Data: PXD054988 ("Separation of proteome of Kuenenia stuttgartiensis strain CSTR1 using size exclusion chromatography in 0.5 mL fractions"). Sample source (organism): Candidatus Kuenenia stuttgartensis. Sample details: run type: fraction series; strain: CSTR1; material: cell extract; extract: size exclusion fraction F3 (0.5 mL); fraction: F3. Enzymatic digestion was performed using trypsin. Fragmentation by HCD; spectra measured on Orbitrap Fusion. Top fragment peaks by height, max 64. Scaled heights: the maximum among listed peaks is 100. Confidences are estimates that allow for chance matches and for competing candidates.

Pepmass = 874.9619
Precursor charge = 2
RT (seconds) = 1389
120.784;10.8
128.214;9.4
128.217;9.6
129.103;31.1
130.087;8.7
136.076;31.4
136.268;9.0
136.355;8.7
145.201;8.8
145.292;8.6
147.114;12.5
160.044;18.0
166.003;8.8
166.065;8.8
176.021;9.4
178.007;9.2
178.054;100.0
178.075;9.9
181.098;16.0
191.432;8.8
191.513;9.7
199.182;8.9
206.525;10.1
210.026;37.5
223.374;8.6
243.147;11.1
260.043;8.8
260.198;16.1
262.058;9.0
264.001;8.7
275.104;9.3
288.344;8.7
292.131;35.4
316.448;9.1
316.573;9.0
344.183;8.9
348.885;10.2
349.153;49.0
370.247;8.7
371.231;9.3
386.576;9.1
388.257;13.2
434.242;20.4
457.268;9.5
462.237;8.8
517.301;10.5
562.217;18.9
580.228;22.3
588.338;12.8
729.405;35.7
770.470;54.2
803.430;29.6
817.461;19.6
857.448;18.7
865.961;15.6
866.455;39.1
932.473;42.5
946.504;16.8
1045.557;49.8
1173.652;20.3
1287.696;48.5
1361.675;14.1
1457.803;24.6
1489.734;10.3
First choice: YQGINKLESQAEQLK, 99%
Elemental formula: C76H125N21O26
Mass error: -0.7 ppm
Backbone bonds with an ion: 12 of 14
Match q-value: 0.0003
Source protein: Putative hydroxylamine oxidoreductase hao (hao, Q1Q5N7)
Position in protein: 523-537
Species: Kuenenia stuttgartiensis
Precursor neutral mass: 1747.909 Da
Ion assignments:
147.11	y1
260.20	y2
388.26	y3
517.30	y4
588.34	y5
803.43	y7
932.47	y8
1045.56	y9
1173.65	y10
1287.70	y11
1457.80	y13
729.41	y13²⁺
292.13	b2
349.15	b3
462.24	b4
817.46	b7
946.50	b8
1361.68	b12
1489.73	b13
129.10	y1-H2O
130.09	y1-NH3
370.25	y3-H2O
371.23	y3-NH3
275.10	b2-NH3
434.24	a4
865.96	precursor-H2O²⁺
866.46	precursor-NH3²⁺
243.15	int(NK)
136.08	immonium Y